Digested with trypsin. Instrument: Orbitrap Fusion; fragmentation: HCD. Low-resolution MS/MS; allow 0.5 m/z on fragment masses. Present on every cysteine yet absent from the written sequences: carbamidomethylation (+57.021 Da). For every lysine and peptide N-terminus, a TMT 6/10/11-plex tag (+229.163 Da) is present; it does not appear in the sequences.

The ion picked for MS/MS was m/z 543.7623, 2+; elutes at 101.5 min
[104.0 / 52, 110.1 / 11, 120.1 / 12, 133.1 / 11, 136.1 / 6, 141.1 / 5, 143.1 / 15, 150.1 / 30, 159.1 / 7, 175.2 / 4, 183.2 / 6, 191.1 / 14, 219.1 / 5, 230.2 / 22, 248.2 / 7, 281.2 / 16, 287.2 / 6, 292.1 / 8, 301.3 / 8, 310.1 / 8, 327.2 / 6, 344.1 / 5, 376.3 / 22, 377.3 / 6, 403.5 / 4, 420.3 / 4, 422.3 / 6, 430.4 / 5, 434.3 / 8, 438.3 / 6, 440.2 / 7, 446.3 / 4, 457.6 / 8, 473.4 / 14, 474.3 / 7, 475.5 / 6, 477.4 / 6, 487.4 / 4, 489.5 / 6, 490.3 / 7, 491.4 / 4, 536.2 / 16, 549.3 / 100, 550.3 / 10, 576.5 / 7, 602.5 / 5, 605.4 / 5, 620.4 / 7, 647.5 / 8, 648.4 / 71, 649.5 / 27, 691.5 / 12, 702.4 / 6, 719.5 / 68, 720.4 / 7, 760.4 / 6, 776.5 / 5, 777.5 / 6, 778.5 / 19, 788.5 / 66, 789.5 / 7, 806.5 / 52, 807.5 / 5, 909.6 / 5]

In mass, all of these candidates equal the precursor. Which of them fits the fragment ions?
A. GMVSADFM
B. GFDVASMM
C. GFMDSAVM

The answer is B.

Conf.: 0.99
Explained peaks: 104.0 = imm. M | 120.1 = imm. F | 133.1 = y1-NH3 | 150.1 = y1 | 281.2 = y2 | 287.2 = b1 | 434.3 = b2 | 549.3 = b3 | 550.3 = b3 13C | 620.4 = a4 | 648.4 = b4 | 649.5 = b4 13C | 691.5 = a5 | 719.5 = b5 | 720.4 = b5 13C | 778.5 = a6 | 788.5 = b6-H2O | 789.5 = b6-H2O 13C | 806.5 = b6 | 807.5 = b6 13C